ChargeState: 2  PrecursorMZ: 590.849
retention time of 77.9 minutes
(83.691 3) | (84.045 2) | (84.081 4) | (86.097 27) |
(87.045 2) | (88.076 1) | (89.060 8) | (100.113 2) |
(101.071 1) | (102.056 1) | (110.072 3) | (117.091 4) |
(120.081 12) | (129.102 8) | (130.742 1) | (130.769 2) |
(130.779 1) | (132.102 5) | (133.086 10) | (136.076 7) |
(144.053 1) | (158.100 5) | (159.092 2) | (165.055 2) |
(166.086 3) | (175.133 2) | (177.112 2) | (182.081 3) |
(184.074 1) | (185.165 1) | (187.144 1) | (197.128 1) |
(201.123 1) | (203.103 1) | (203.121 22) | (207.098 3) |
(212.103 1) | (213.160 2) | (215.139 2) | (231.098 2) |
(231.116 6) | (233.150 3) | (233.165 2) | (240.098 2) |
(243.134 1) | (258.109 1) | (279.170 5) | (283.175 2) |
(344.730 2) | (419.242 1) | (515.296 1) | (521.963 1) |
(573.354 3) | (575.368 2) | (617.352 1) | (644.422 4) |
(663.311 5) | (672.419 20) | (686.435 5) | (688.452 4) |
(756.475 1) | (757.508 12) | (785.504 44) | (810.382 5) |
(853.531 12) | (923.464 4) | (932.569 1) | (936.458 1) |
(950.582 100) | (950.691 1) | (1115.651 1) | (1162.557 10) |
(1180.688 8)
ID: MVPPKLHVLF (0.99)
Mods: none | Formula: C58H93N13O11S | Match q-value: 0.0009 | Protein match: Platelet-activating factor acetylhydrolase (PLA2G7, Q13093) | Location: 1-10 | Taxon: Homo sapiens | Observed mass: 1179.683 Da
Peaks accounted for:
84.08 → Imm-K-NH3
86.10 → Imm-L/I
110.07 → Imm-H
120.08 → Imm-F
166.09 → y(1)
185.17 → int(VL-CO)
197.13 → int(VP)
203.12 → a(2)
213.16 → int(VL)
231.12 → b(2)
279.17 → y(2)
515.30 → y(4)
573.35 → int(PPKLH)
575.37 → int(PKLHV)
672.42 → int(PPKLHV)
688.45 → int(PKLHVL)
756.48 → y(6)
853.53 → y(7)
950.58 → y(8)
1180.69 → precursor

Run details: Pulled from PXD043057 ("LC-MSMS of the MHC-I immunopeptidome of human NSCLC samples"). The sample was sourced from Homo sapiens. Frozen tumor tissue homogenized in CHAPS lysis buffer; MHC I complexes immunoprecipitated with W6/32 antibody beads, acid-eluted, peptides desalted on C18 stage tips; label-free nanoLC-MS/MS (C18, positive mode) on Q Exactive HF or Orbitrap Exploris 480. Experimental condition: material: lung tumor tissue; clinical group: non-small cell lung carcinoma; extract: MHC class I immunoprecipitation (W6/32), eluted peptides. A protease was not used on the sample before the peptides were measured.